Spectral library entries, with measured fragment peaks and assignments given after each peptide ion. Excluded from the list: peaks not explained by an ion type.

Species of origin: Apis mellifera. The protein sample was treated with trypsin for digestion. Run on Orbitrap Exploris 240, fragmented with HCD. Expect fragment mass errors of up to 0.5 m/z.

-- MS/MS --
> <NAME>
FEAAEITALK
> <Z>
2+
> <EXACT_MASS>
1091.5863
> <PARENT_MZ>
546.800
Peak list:
Mz 129.2 I 10 ion y(1)-H2O+
Mz 147.2 I 17 ion y(1)+
Mz 242.3 I 4 ion y(2)-H2O+
Mz 243.2 I 5 ion y(2)-NH3+
Mz 249.2 I 100 ion a(2)+
Mz 260.2 I 11 ion y(2)+
Mz 277.2 I 56 ion b(2)+
Mz 331.3 I 16 ion y(3)+
Mz 348.2 I 11 ion b(3)+
Mz 415.3 I 5 ion y(4)-NH3+
Mz 432.3 I 20 ion y(4)+
Mz 530.2 I 4 ion b(5)-H2O+
Mz 674.4 I 5 ion y(6)+
Mz 745.5 I 6 ion y(7)+
Mz 816.6 I 14 ion y(8)+
Mz 946.6 I 12 ion b(9)+
Certainty: secure, 99%

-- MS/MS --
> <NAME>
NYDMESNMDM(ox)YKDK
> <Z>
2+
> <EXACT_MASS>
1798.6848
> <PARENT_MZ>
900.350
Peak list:
Mz 136.2 I 34 ion imm(Y)
Mz 147.2 I 27 ion y(1)+
Mz 244.2 I 10 ion y(2)-H2O+
Mz 250.2 I 100 ion a(2)+
Mz 261.2 I 38 ion b(2)-NH3+
Mz 262.2 I 25 ion y(2)+
Mz 278.2 I 73 ion b(2)+
Mz 372.3 I 15 ion y(3)-H2O+
Mz 375.2 I 9 ion b(3)-H2O+
Mz 376.2 I 20 ion b(3)-NH3+
Mz 390.3 I 14 ion y(3)+
Mz 393.2 I 47 ion b(3)+
Mz 394.2 I 16 ion b(3)+ iso1
Mz 524.3 I 9 ion b(4)+
Mz 553.3 I 16 ion y(4)+
Mz 554.2 I 7 ion y(4)+ iso1
Mz 636.2 I 13 ion b(5)-NH3+
Mz 700.4 I 13 ion y(5)+
Mz 1060.6 I 8 ion y(8)+
Mz 1147.7 I 19 ion y(9)+
Certainty: probable, 90%
Competing matches: NYDMESNM(ox)DMYKDK, outside chance, 5%

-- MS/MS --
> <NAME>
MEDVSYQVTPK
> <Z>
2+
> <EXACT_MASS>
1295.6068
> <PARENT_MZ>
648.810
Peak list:
Mz 129.2 I 43 ion y(1)-H2O+
Mz 136.1 I 41 ion imm(Y)
Mz 147.2 I 60 ion y(1)+
Mz 226.3 I 14 ion y(2)-H2O+
Mz 233.2 I 100 ion a(2)+
Mz 243.2 I 89 ion b(2)-H2O+
Mz 345.3 I 53 ion y(3)+
Mz 376.2 I 61 ion b(3)+
Mz 444.3 I 16 ion y(4)+
Mz 447.2 I 16 ion a(4)+
Mz 475.3 I 14 ion b(4)+
Mz 735.5 I 17 ion y(6)+
Mz 822.6 I 32 ion y(7)+
Mz 823.6 I 18 ion y(7)+ iso1
Mz 921.6 I 13 ion y(8)+
Mz 1036.7 I 22 ion y(9)+
Mz 1037.6 I 14 ion y(9)+ iso1
Certainty: secure, 99%

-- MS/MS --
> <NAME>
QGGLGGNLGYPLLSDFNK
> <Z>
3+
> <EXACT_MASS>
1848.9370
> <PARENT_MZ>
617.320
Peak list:
Mz 147.2 I 37 ion y(1)+
Mz 169.2 I 24 ion b(2)-NH3+
Mz 226.2 I 29 ion b(3)-NH3+
Mz 243.1 I 34 ion b(3)+
Mz 261.2 I 63 ion y(2)+
Mz 339.2 I 30 ion b(4)-NH3+
Mz 356.2 I 26 ion b(4)+
Mz 385.3 I 23 ion a(5)+
Mz 391.3 I 29 ion y(3)-NH3+
Mz 396.2 I 25 ion b(5)-NH3+
Mz 408.3 I 56 ion y(3)+
Mz 413.3 I 23 ion b(5)+
Mz 453.3 I 24 ion b(6)-NH3+
Mz 467.3 I 38 ion y(8)++
Mz 523.3 I 39 ion y(4)+
Mz 566.3 I 38 ion b(7)-H2O+
Mz 567.3 I 63 ion b(7)-NH3+
Mz 584.3 I 68 ion b(7)+
Mz 610.3 I 63 ion y(5)+
Mz 611.4 I 24 ion y(5)+ iso1
Mz 723.4 I 93 ion y(6)+
Mz 724.4 I 47 ion y(6)+ iso1
Mz 754.4 I 37 ion b(9)+
Mz 836.5 I 48 ion y(7)+
Mz 933.6 I 100 ion y(8)+
Certainty: secure, 99%